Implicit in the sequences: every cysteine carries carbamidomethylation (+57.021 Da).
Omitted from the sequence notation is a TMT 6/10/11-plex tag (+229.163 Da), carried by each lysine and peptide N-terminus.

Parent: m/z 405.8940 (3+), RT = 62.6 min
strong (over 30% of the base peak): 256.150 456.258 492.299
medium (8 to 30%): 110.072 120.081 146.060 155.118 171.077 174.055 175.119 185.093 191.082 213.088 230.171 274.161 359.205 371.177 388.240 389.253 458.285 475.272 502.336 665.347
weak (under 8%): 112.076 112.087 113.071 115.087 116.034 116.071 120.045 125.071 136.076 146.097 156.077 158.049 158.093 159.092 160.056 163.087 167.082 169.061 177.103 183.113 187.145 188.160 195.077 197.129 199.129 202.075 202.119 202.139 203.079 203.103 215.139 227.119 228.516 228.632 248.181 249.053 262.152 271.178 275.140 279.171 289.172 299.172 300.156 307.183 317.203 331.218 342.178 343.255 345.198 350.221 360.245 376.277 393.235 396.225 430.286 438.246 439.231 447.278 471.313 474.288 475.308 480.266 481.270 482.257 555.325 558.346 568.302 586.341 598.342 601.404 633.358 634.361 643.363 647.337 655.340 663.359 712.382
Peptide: SASWVPPSR - 99%
Chemical formula: C52[13C]4H87N14[15N]O15
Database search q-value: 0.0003
Precursor neutral mass: 1214.660 Da
Fragment annotation: y(1) (175.12), y(2) (262.15), y(3) (359.21), y(4) (456.26), y(4)^2 (228.63), y(5) (555.33), b(1) (317.20), b(2) (388.24), b(3) (475.27), y(1)-NH3 (158.09), y(3)-NH3 (342.18), y(4)-H2O (438.25), y(4)-NH3 (439.23), a(2) (360.25), a(3) (447.28), imm R-NH3 (112.09), imm W (159.09), intact tag (230.17)

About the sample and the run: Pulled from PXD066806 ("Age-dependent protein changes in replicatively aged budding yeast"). Organism of origin: Saccharomyces cerevisiae. The sample: strain: BY4743 (diploid); material: isolated nuclei. Protease for the digest: trypsin. Instrument | Q Exactive.